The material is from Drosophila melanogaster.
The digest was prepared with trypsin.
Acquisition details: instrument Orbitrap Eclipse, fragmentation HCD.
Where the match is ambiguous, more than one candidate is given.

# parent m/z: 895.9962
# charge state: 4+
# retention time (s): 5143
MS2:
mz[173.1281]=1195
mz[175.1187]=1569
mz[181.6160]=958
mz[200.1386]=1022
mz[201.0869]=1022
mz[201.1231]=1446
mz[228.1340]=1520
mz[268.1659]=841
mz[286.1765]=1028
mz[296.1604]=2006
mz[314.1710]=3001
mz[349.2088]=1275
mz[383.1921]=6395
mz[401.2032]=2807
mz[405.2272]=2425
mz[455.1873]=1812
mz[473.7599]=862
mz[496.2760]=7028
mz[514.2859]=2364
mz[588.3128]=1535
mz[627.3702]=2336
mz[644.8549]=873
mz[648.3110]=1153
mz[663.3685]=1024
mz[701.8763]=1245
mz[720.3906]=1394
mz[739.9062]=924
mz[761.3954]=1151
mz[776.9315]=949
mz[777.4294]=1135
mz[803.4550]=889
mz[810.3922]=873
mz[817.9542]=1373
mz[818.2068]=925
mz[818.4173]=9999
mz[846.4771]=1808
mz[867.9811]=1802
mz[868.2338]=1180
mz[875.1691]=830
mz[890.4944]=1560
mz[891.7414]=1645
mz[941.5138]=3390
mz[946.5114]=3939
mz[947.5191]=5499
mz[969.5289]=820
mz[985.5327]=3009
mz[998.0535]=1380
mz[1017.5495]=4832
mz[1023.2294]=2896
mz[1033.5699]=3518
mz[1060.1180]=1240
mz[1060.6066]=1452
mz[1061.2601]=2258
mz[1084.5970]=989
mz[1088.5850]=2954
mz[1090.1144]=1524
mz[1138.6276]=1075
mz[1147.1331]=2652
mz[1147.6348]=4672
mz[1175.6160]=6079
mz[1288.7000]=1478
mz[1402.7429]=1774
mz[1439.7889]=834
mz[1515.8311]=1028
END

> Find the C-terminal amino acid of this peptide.
Residue: arginine (R).

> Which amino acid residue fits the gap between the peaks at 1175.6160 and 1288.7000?
The residue matching the gap of 113.0840 is leucine or isoleucine (L/I), residue mass 113.0841.

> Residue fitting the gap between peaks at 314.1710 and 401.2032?
The residue mass of serine (S) is 87.0320, which matches the gap of 87.0322.

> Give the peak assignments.
y1 at 175.1187, y3 at 405.2272, y5 at 648.3110, y6 at 761.3954, y7 at 818.4173, y8 at 946.5114, y8^2 at 473.7599, y9 at 1017.5495, y10 at 1088.5850, y11 at 1175.6160, y11^2 at 588.3128, y12 at 1288.7000, y12^2 at 644.8549, y13 at 1402.7429, y13^2 at 701.8763, y14 at 1515.8311, y27^3 at 947.5191, y29^3 at 1023.2294, b2 at 201.0869, b3 at 314.1710, b4 at 401.2032, b5 at 514.2859, b6 at 627.3702, b18^2 at 941.5138, b19^2 at 998.0535, b20^2 at 1033.5699, b21^2 at 1090.1144, b22^2 at 1147.1331, b3-H2O at 296.1604, b4-H2O at 383.1921, b5-H2O at 496.2760, b22-NH3^2 at 1138.6276, a3 at 286.1765, parent-NH3^4 at 891.7414, SI-CO internal at 173.1281, KA internal at 200.1386, SI internal at 201.1231, LN internal at 228.1340, b22^2 13C at 1147.6348

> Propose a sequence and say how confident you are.
(ac)-ASISLLNPKAEFARAAQALAINISAAKGLQDVMR
Probability: 0.99